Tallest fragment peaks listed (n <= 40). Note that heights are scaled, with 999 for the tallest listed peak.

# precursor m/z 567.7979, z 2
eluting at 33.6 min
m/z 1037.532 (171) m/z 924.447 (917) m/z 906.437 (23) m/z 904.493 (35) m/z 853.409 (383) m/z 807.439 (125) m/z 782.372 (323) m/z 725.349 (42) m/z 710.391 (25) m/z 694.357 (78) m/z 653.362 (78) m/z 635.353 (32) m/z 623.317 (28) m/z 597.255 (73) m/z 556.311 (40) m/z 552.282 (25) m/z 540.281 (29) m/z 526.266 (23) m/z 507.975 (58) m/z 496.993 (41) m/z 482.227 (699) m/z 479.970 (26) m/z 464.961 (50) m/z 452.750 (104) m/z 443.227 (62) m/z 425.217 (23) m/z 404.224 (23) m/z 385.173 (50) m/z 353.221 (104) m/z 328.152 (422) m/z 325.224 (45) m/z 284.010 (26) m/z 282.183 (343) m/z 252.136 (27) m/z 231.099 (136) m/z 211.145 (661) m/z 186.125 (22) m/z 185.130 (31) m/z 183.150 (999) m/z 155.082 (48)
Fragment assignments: 155.08 [int PG] | 183.15 [a2] | 185.13 [int LA] | 186.13 [int GK] | 211.15 [b2] | 231.10 [y2] | 252.14 [int PGP] | 282.18 [b3] | 325.22 [a4] | 328.15 [y3] | 353.22 [b4] | 385.17 [y4] | 404.22 [b9^2] | 452.75 [b10^2] | 482.23 [y5] | 597.26 [y6] | 635.35 [b7-18] | 653.36 [b7] | 725.35 [y7] | 782.37 [y8] | 807.44 [b9] | 853.41 [y9] | 904.49 [b10] | 906.44 [y10-18] | 924.45 [y10] | 1037.53 [y11]
Top hit: PLAAGKDPGPPD [0.99]
Chemical formula: C50H79N13O17; Calculated monoisotopic mass: 1133.5717 Da; Error: +8.4 ppm; Matched intensity: 92%; Bond coverage: 10 of 11; Protein match: Myosin light chain kinase 2, skeletal/cardiac muscle (MYLK2, Q9H1R3); Stretches of unproven order: P11-D12

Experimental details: Sample source (organism): Homo sapiens. Fragmentation type: HCD.